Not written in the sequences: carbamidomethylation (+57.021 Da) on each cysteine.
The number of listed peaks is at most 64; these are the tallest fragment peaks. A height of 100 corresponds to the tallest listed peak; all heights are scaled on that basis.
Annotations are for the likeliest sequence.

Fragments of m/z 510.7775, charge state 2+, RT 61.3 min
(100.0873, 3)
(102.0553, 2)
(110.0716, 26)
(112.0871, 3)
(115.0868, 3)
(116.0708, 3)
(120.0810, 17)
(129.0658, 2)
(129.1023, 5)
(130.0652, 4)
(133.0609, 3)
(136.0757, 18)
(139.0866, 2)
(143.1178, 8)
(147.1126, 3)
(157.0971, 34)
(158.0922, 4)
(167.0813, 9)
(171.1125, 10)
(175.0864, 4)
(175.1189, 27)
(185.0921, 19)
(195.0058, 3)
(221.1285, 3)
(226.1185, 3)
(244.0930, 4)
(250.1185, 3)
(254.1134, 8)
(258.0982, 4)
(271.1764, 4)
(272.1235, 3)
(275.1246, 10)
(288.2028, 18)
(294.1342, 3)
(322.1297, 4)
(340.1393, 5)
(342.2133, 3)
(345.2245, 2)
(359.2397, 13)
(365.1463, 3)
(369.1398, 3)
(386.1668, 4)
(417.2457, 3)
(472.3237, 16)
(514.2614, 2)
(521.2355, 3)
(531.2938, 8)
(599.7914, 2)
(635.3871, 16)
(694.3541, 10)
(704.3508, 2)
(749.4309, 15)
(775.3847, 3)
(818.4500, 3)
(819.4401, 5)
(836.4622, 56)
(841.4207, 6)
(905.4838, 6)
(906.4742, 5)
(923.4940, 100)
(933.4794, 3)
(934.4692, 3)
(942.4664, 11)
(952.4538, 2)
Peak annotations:
R-NH3 immonium: 112.0871
Y immonium: 136.0757
a2+: 157.0971
y1-NH3+: 158.0922
b2-H2O+: 167.0813
y1+: 175.1189
b2+: 185.0921
b3-H2O+: 254.1134
y2-NH3+: 271.1764
b3+: 272.1235
y2+: 288.2028
y3-NH3+: 342.2133
y3+: 359.2397
SNY internal: 365.1463
b4-NH3+: 369.1398
b4+: 386.1668
y4+: 472.3237
y5+: 635.3871
y6+: 749.4309
y7-H2O+: 818.4500
y7-NH3+: 819.4401
y7+: 836.4622
y8-H2O+: 905.4838
y8-NH3+: 906.4742
y8+: 923.4940
Rank 1: PSSNYLALR
Match probability: 99%
PTMs: none
Calculated mass: 1019.5400 Da
Stretches of unproven order: none

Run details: The origin of the sample is Homo sapiens. Proteolysis was carried out with trypsin. Precursors were fragmented using HCD.